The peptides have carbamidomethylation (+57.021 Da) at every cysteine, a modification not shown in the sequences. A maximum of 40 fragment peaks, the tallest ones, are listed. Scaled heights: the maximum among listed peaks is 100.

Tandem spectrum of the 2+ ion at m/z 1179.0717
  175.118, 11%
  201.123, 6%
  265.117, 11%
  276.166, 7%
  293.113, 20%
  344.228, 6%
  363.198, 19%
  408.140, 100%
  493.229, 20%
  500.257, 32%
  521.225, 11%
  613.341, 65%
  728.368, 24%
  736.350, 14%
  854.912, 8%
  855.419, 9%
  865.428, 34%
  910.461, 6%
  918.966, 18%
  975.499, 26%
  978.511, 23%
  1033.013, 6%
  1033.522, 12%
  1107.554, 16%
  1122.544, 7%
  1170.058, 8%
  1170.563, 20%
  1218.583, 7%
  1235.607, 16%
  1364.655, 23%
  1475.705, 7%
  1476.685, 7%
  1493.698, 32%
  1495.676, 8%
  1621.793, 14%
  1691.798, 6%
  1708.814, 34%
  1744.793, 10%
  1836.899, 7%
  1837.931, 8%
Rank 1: YEDIKSKEEQELHDIHSTR (0.99)
Calculated mass: 2356.1295 Da | Precursor error: -0.3 ppm | Backbone bonds with an ion: 17 of 18 | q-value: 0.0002 | Measured neutral mass: 2356.129 Da | Order not shown by the fragments: Y1-E2
Labelled peaks: 175.118 is y1, 265.117 is a2, 276.166 is y2, 293.113 is b2, 344.228 is internal-KSK, 363.198 is y3, 408.140 is b3, 493.229 is a4, 500.257 is y4, 521.225 is b4, 613.341 is y5, 728.368 is y6, 736.350 is b6, 854.912 is y14^2, 855.419 is y14^2 13C, 865.428 is y7, 918.966 is y15^2, 975.499 is y16^2, 978.511 is y8, 1033.013 is y17^2, 1033.522 is y17^2 13C, 1107.554 is y9, 1170.058 is precursor-H2O^2, 1170.563 is precursor-NH3^2, 1218.583 is y10-NH3, 1235.607 is y10, 1364.655 is y11, 1493.698 is y12, 1621.793 is y13, 1691.798 is y14-NH3, 1708.814 is y14, 1744.793 is b14

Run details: The origin of the sample is Mus musculus. Experimental condition: material: cerebral cortex; treatment: naive (no nerve injury); fraction: 5. The protease used was trypsin. Run on Orbitrap Fusion, fragmented with HCD.